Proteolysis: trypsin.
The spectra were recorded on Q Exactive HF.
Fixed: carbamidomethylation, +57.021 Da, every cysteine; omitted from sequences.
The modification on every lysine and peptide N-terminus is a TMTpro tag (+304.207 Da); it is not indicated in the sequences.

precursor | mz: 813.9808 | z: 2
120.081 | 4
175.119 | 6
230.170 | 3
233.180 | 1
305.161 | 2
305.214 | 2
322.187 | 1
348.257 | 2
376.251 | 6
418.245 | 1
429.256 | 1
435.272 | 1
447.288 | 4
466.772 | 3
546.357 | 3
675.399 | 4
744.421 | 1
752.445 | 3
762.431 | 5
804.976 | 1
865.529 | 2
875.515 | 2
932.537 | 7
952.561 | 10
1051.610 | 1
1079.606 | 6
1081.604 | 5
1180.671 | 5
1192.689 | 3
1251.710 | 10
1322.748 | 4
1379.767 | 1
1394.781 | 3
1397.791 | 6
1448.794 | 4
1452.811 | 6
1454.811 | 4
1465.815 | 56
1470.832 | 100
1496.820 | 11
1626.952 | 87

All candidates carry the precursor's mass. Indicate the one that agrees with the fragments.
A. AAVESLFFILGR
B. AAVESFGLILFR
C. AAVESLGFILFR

AAVESLGFILFR (C). Tally of matched b and y ions: 13 for A, 15 for B and 18 for C.

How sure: 99%
Peak identities:
mz,ion
120.081,F immonium
175.119,y1
305.161,y2-NH3
305.214,intact tag
322.187,y2
348.257,a1
376.251,b1
418.245,y3-NH3
435.272,y3
447.288,b2
546.357,b3
675.399,b4
744.421,b5-H2O
752.445,y6
762.431,b5
804.976,parent-H2O 2+
865.529,y7
875.515,b6
932.537,b7
952.561,y8
1051.610,a8
1079.606,b8
1081.604,y9
1180.671,y10
1192.689,b9
1251.710,y11
1626.952,parent